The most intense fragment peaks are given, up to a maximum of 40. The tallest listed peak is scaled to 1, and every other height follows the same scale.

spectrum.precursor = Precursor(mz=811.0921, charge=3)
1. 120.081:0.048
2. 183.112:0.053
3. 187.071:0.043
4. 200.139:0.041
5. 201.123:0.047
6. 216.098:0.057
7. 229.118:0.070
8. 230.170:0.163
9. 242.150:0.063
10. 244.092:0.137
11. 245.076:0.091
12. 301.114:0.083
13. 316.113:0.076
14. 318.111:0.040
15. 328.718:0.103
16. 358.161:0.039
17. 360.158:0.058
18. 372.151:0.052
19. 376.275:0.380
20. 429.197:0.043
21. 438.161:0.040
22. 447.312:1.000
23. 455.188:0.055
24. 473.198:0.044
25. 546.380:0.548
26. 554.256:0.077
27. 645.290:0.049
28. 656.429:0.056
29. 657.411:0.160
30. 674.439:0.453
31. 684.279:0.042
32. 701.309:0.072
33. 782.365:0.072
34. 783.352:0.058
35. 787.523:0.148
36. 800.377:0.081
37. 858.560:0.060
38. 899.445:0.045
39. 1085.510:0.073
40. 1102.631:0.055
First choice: NEGATVEVVGEMLDEAIQVAK(tmt) - almost certain
Mods: a TMT 6/10/11-plex tag on K21 | Molecular formula: C101[13C]4H176N25[15N]O37S | Bonds covered: 15 of 20 | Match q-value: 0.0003 | Taxon: Mus musculus | Measured neutral mass: 2430.254 Da
Peak identities:
1. 120.081:0.048 "n/a"
2. 183.112:0.053 "internal-TV-H2O"
3. 187.071:0.043 "internal-EG"
4. 200.139:0.041 "n/a"
5. 201.123:0.047 "internal-TV"
6. 216.098:0.057 "a2"
7. 229.118:0.070 "internal-VE"
8. 230.170:0.163 "cleaved tag"
9. 242.150:0.063 "internal-IQ"
10. 244.092:0.137 "b2"
11. 245.076:0.091 "internal-DE"
12. 301.114:0.083 "b3"
13. 316.113:0.076 "internal-DEA"
14. 318.111:0.040 "internal-GEM"
15. 328.718:0.103 "n/a"
16. 358.161:0.039 "internal-LDE"
17. 360.158:0.058 "internal-MLD"
18. 372.151:0.052 "b4"
19. 376.275:0.380 "y1"
20. 429.197:0.043 "internal-LDEA"
21. 438.161:0.040 "n/a"
22. 447.312:1.000 "y2"
23. 455.188:0.055 "b5-H2O"
24. 473.198:0.044 "b5"
25. 546.380:0.548 "y3"
26. 554.256:0.077 "b6-H2O"
27. 645.290:0.049 "n/a"
28. 656.429:0.056 "y4-H2O"
29. 657.411:0.160 "y4-NH3"
30. 674.439:0.453 "y4"
31. 684.279:0.042 "b7-NH3"
32. 701.309:0.072 "b7"
33. 782.365:0.072 "b8-H2O"
34. 783.352:0.058 "b8-NH3"
35. 787.523:0.148 "y5"
36. 800.377:0.081 "b8"
37. 858.560:0.060 "y6"
38. 899.445:0.045 "b9"
39. 1085.510:0.073 "b11"
40. 1102.631:0.055 "y8"

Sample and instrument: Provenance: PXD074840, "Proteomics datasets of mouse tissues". The sample is from Mus musculus. Protease used: trypsin. Measured on Orbitrap Exploris 240 (HCD).